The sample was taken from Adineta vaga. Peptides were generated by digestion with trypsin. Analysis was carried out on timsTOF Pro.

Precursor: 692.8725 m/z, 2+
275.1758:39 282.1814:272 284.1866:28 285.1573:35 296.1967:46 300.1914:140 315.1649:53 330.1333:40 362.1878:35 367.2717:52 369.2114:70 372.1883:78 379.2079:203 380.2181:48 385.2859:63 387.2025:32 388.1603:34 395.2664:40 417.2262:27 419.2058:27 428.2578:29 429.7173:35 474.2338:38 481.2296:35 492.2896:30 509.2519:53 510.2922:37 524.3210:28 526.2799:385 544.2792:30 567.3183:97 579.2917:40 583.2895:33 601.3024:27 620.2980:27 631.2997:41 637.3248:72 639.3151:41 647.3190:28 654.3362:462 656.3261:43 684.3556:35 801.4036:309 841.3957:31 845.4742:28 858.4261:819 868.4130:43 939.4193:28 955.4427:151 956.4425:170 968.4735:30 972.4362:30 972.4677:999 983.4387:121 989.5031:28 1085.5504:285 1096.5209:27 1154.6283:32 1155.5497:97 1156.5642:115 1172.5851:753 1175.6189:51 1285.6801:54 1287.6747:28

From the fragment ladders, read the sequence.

Since the precursor at m/z 692.8725 has charge 2+, its neutral mass is 1383.730 Da.

y series from the C-terminal end, starting value H2O + H+ (19.018):
y 379.2079: +360.1901 = an open gap
y 526.2799: +147.0720 = F
y 654.3362: +128.0563 = Q
y 801.4036: +147.0674 = F
y 858.4261: +57.0225 = G
y 972.4677: +114.0416 = N
y 1085.5504: +113.0827 = L/I
y 1172.5851: +87.0347 = S
y 1285.6801: +113.0950 = L/I
Going from the last y ion to the whole peptide (MH+): 99.06 = V

Sequence with mass gaps: VLSLNGFQF[360.1901 Da]. Mass does not tell L from I, so L stands for either.

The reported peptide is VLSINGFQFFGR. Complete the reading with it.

FGR accounts for the 360.1901 gap (calc. 360.191).
The peptide's calculated mass is 1383.730 Da.

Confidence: confident, 99%
Ion assignments: 972.4677 y8; 858.4261 y7; 1172.5851 y10; 654.3362 y5; 526.2799 y4; 801.4036 y6; 1085.5504 y9; 282.1814 b3-H2O; 379.2079 y3; 956.4425 y8-NH3+i; 955.4427 y8-NH3; 300.1914 b3; 567.3183 b6-NH3; 1155.5497 y10-NH3; 372.1883 int. SING; 1285.6801 y11; 315.1649 int. SIN; 509.2519 y4-NH3; 395.2664 b4-H2O; 510.2922 b5-NH3; 285.1573 int. ING; 429.7173 y7(2+); 684.3556 precursor-NH3(2+); 841.3957 y7-NH3; 989.5031 b9-NH3